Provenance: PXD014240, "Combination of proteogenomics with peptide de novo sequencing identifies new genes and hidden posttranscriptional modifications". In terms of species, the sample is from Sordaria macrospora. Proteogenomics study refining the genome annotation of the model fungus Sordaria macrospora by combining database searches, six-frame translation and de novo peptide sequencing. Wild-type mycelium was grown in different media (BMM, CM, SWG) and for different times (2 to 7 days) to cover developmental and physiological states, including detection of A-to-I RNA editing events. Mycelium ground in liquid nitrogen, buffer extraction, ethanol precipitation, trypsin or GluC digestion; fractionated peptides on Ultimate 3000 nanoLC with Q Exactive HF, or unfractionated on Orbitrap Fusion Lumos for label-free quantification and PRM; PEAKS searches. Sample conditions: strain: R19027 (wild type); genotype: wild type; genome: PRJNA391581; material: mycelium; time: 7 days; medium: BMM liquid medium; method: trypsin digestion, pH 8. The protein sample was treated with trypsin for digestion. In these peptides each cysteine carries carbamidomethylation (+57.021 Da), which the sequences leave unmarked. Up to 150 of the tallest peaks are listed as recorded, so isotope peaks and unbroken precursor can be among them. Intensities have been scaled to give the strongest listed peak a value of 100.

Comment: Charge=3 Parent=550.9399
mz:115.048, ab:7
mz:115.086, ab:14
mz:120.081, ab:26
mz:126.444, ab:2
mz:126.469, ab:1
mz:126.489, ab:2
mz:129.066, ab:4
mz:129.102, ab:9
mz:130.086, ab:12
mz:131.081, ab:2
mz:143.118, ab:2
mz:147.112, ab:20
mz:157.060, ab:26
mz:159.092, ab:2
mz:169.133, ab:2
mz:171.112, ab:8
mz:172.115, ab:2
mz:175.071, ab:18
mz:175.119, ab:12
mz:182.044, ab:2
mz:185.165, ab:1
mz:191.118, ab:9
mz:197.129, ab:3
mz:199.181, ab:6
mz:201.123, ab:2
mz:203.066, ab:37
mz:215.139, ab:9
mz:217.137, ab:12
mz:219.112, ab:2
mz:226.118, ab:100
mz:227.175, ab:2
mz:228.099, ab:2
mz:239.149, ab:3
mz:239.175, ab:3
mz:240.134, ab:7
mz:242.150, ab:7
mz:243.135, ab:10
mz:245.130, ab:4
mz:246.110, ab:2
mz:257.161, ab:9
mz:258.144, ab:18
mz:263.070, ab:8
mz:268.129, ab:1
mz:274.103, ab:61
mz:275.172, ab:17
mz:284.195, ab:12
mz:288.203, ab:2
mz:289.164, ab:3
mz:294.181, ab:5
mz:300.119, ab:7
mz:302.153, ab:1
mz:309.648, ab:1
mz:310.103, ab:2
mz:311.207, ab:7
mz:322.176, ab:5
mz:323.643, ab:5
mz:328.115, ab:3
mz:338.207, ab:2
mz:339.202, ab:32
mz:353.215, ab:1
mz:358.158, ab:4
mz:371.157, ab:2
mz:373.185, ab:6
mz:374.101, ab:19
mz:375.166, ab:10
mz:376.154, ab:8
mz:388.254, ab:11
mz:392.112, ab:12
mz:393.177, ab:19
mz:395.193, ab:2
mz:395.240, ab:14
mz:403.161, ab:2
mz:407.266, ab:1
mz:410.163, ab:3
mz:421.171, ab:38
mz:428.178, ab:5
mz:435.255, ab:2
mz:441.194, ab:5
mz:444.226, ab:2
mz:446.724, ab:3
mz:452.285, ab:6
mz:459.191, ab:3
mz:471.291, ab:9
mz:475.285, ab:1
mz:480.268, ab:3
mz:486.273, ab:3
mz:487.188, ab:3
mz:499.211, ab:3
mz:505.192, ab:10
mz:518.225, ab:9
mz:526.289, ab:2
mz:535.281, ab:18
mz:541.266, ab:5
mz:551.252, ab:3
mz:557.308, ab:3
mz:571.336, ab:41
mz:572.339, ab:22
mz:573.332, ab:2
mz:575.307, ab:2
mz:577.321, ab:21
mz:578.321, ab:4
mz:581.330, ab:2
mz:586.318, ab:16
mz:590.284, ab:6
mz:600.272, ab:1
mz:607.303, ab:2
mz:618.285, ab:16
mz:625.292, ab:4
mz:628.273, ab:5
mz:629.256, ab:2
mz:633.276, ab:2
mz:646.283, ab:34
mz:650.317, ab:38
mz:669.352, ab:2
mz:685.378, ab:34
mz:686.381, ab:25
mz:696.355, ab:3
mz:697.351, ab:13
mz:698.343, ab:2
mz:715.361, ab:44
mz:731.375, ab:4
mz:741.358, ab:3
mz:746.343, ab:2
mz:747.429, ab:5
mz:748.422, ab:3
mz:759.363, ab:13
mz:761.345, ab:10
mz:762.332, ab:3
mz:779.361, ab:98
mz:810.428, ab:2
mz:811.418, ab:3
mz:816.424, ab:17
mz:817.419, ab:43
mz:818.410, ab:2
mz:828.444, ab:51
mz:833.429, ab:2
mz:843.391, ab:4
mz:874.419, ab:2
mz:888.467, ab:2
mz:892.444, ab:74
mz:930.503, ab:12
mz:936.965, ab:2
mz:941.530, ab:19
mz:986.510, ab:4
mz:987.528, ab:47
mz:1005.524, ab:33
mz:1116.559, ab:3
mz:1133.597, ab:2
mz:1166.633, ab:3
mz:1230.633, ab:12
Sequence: SDAFPQILEDM[+15.9949]IQK
Chance of being right: 99%
Mods: oxidation on M11
Theoretical neutral mass: 1649.7971 Da
Precursor error: +0.5 ppm
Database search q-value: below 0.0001
Ion assignments:
| m/z | ion |
|---|---|
| 120.08 | immonium F |
| 129.10 | y1-H2O |
| 130.09 | y1-NH3 |
| 147.11 | y1 |
| 175.07 | a2 |
| 191.12 | int(AF-CO) |
| 199.18 | int(IL-CO) |
| 203.07 | b2 |
| 215.14 | int(LE-CO) |
| 219.11 | int(AF) |
| 226.12 | int(PQ) |
| 227.18 | int(IL) |
| 242.15 | int(QI) |
| 243.14 | int(LE) |
| 245.13 | int(FP) |
| 246.11 | a3 |
| 257.16 | y2-H2O |
| 258.14 | y2-NH3 |
| 263.07 | int(DM[+15.9949]) |
| 274.10 | b3 |
| 275.17 | y2 |
| 339.20 | int(PQI) |
| 358.16 | int(LED) |
| 373.19 | int(FPQ) |
| 374.10 | int(EDM[+15.9949]-H2O) |
| 376.15 | int(DM[+15.9949]I) |
| 388.25 | y3 |
| 392.11 | int(EDM[+15.9949]) |
| 393.18 | a4 |
| 403.16 | b4-H2O |
| 421.17 | b4 |
| 444.23 | int(AFPQ) |
| 446.72 | y7++ |
| 452.29 | int(PQIL) |
| 471.29 | y4-CH4SO |
| 486.27 | int(FPQI) |
| 518.23 | b5 |
| 581.33 | int(PQILE) |
| 586.32 | y5-CH4SO |
| 607.30 | y10-NH3++ |
| 618.29 | a6 |
| 628.27 | b6-H2O |
| 629.26 | b6-NH3 |
| 646.28 | b6 |
| 650.32 | y5 |
| 696.36 | int(PQILED) |
| 715.36 | y6-CH4SO |
| 731.38 | a7 |
| 741.36 | b7-H2O |
| 759.36 | b7 |
| 761.35 | y6-H2O |
| 762.33 | y6-NH3 |
| 779.36 | y6 |
| 828.44 | y7-CH4SO |
| 892.44 | y7 |
| 941.53 | y8-CH4SO |
| 987.53 | y8-H2O |
| 1005.52 | y8 |
| 1116.56 | y9-NH3 |
| 1133.60 | y9 |
| 1166.63 | y10-CH4SO |
| 1230.63 | y10 |